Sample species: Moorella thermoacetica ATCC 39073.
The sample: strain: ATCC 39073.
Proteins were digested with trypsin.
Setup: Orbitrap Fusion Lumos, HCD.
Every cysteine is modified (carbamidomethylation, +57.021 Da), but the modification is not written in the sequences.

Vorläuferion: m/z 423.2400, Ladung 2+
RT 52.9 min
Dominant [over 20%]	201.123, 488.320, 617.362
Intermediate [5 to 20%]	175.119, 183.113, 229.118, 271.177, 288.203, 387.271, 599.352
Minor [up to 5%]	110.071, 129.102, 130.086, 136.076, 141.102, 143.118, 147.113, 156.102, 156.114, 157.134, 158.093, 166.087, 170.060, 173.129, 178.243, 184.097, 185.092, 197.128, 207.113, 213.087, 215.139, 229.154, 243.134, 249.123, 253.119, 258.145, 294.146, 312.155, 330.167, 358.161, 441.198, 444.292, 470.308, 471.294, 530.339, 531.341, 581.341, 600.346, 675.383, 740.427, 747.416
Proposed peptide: DLETVLR
Estimated confidence: 0.99
PTMs: none | Precursor mass error: +0.0 ppm | Share of listed intensity explained: 82% | Bond coverage: 5 of 6 | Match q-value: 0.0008 | Stretches of unproven order: D1-L2
Peak annotations:
a2: 201.123
y5: 617.362
y4: 488.320
y5-H2O: 599.352
y1: 175.119
b2: 229.118
y2: 288.203
y3: 387.271
y2-NH3: 271.177
y1-NH3: 158.093
LE-CO internal: 215.139
a3: 330.167
b3: 358.161
LE internal: 243.134
y4-NH3: 471.294
b4-H2O: 441.198
y4-H2O: 470.308